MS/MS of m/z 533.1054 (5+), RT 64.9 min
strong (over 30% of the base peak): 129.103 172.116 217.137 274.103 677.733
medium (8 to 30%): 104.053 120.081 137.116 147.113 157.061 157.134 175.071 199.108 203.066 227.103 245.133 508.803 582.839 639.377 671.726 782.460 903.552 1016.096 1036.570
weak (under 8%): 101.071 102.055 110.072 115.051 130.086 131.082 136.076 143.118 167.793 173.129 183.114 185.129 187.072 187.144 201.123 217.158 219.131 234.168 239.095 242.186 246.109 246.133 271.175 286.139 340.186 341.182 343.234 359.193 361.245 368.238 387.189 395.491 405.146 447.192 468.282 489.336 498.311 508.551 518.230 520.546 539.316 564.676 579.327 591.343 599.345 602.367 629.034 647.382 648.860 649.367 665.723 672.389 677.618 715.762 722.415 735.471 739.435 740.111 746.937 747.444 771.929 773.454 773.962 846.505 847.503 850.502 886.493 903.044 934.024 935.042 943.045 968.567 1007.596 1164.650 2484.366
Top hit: MISDAIPELKASIKKGEDFVKTLK
Est. probability: 0.99
Modified residues: none
Elemental formula: C120H205N29O36S
Monoisotopic mass: 2660.4823 Da
Precursor mass error: +3.1 ppm
Share of listed intensity explained: 72%
Protein match: Malate dehydrogenase, mitochondrial (MDH2, P40926)
Position in protein: 315-338
Measured neutral mass: 2660.491 Da
Fragment assignments: 147.113: y1+, 361.245: y3+, 489.336: y4+, 735.471: y6+, 368.238: y6++, 850.502: y7+, 1036.570: y9+, 1164.650: y10+, 582.839: y10++, 746.937: y13++, 782.460: y14++, 846.505: y15++, 564.676: y15+++, 903.044: y16++, 602.367: y16+++, 1016.096: y18++, 677.733: y18+++, 245.133: b2+, 447.192: b4+, 518.230: b5+, 129.103: y1-H2O+, 130.086: y1-NH3+, 242.186: y2-H2O+, 343.234: y3-H2O+, 773.454: y14-H2O++, 1007.596: y18-NH3++, 217.137: a2+, 157.134: internal-AI-CO, 173.129: internal-IS-CO, 175.071: internal-SD-CO, 183.114: internal-IS-H2O, 185.129: internal-AI, 187.072: internal-DA, 199.108: internal-PE-CO, 201.123: internal-IS, 203.066: internal-SD, 227.103: internal-PE, 274.103: internal-SDA, 340.186: internal-IPE, 387.189: internal-ISDA, 468.282: internal-PELK, 539.316: internal-PELKA, 102.055: imm E, 104.053: imm M, 120.081: imm F, 747.444: y13++ isotope, 773.962: y14-H2O++ isotope, 903.552: y16++ isotope

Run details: The origin of the sample is Homo sapiens. Peptides were generated by digestion with trypsin. The technique used to fragment the peptides was HCD.